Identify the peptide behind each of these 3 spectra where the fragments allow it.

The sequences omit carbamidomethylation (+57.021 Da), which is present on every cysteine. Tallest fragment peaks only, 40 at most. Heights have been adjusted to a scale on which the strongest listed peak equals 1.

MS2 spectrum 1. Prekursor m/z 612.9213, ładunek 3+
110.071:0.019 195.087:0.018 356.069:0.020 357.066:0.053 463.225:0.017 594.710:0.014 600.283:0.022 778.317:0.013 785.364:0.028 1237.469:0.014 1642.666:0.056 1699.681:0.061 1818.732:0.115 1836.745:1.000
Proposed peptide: HGSSSGSS(+27.99)SSYGQHGSGSR, 5% / HGSSSGSSS(+27.99)SYGQHGSGSR, 5% / HGSSSGSSSS(+27.99)YGQHGSGSR, 5% / HGSSSGS(+27.99)SSSYGQHGSGSR, 5% / anything else, 80%
Measured neutral mass: 1835.742 Da
Annotation for the first candidate: [(110.071, "imm(H)"), (195.087, "b2+"), (463.225, "y5+"), (600.283, "y6+"), (778.317, "y16++"), (785.364, "y8+"), (1237.469, "b13+"), (1642.666, "y17+"), (1699.681, "y18+"), (1836.745, "precursor+")]

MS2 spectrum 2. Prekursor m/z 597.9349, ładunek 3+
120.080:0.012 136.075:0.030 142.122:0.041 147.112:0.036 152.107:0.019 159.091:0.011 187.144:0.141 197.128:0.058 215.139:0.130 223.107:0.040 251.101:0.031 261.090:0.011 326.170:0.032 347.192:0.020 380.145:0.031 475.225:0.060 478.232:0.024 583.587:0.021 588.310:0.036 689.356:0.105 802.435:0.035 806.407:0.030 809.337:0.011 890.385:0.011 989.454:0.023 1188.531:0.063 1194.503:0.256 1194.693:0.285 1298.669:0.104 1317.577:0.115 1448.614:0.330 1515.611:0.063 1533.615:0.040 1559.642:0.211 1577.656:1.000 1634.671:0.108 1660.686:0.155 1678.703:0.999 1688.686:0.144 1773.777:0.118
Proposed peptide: LTEMETMQSQLMAEK plus a sodium ion in place of a proton (+21.982 Da), site not determined, 90%
Source protein: Myosin-9 (Myh9, Q8VDD5); Position in protein: 868-882; Protein's organism: Mus musculus; Measured neutral mass: 1790.783 Da
Annotation: [(147.112, "y1+"), (187.144, "a2+"), (197.128, "b2-H2O+"), (215.139, "b2+"), (261.090, "EM internal"), (326.170, "b3-H2O+"), (347.192, "y3+"), (475.225, "b4+"), (478.232, "y4+"), (806.407, "y7+"), (1317.577, "y11+"), (1448.614, "y12+"), (1559.642, "y13-H2O+"), (1577.656, "y13+"), (1660.686, "y14-H2O+"), (1678.703, "y14+")]

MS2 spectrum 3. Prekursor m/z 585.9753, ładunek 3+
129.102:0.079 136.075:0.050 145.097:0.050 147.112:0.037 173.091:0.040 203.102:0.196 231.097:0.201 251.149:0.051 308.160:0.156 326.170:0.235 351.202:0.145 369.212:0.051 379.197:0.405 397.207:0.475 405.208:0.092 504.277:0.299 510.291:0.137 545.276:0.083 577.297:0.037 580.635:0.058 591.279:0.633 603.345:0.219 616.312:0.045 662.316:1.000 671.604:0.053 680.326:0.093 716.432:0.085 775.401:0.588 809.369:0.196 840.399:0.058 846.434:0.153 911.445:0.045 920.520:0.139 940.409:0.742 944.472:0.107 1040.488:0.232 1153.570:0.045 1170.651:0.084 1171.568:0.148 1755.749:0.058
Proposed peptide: AKIEES(+27.99)PGAELVVTER, 35% / anything else, 65%
Measured neutral mass: 1754.904 Da
Annotation: [(405.208, "y3+"), (504.277, "y4+"), (603.345, "y5+"), (716.432, "y6+"), (911.445, "b9+"), (1040.488, "b10+"), (1153.570, "b11+")]

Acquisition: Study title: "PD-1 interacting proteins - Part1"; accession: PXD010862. Sample origin: Mus musculus. Proteolysis was carried out with trypsin. The instrument in this experiment was Orbitrap Fusion Lumos. The peak lists were processed by MaxQuant, which moves fragments of known charge to their 1+ m/z.